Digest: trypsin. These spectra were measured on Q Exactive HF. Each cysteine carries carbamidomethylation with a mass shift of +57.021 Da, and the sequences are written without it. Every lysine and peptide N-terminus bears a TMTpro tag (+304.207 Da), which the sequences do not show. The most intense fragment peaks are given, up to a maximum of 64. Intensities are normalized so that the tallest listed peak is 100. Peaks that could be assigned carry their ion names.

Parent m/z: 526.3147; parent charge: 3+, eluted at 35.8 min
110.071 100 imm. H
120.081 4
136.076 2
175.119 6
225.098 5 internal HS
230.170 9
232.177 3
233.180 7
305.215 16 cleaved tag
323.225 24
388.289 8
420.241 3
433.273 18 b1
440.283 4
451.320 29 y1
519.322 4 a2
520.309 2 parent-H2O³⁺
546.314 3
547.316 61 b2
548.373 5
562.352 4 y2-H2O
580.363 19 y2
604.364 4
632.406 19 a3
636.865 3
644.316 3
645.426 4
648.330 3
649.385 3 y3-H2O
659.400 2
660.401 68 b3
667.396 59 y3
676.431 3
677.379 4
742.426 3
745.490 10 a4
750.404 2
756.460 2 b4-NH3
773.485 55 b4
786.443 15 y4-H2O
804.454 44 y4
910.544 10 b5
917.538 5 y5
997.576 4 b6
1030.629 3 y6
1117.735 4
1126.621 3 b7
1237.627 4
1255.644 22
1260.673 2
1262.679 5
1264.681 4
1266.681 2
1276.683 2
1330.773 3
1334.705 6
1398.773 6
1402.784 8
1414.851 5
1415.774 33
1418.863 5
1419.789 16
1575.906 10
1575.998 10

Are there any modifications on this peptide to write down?
No, nothing to report.

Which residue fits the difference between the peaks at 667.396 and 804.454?
The difference is 137.058, which corresponds to histidine (H), residue mass 137.059.

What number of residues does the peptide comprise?
Peptide length = 8 residues.

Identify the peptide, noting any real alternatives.
QNLLHSEK
Conf.: 99%

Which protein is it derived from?
Protein phosphatase 1 regulatory subunit 12A (Ppp1r12a, Q10728), residues 287 to 294.

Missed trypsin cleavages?
There are none.

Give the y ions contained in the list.
y1, y2, y3, y4, y5 and y6.

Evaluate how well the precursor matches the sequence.
The error is -0.5 ppm, given a calculated m/z of 526.3149.